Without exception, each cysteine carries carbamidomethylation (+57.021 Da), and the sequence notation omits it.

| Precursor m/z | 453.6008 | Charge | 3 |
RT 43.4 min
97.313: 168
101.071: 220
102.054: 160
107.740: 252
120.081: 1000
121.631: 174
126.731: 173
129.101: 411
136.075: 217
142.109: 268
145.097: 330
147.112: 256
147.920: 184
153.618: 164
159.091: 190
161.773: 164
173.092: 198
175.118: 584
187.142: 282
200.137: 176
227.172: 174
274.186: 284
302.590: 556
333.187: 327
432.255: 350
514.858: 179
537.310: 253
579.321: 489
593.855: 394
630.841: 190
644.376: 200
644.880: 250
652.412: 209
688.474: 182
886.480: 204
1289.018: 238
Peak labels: y1 +R at 175.118, y3 +SA at 333.187, y4 +V at 432.255, y5 +F at 579.321, y9(2+) at 537.310, y10(2+) +L at 593.855, y11(2+) +T at 644.376, b2 +AT at 173.092, b6 at 652.412, a2 at 145.097, imm Q at 101.071, imm F at 120.081, y11(2+) M+1 at 644.880
First choice: ATLRPLQFVSAR
Estimated probability: 0.99
Modifications: none
Molecular formula: C61H103N19O16
Theoretical neutral mass: 1357.7830 Da
Error: -1.8 ppm
Matched intensity: 48%
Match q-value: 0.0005

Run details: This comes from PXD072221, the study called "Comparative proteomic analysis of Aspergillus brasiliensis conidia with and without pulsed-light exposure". Source species: Aspergillus brasiliensis CBS 101740. Proteins were proteolysed with trypsin. The instrument used was Q Exactive HF.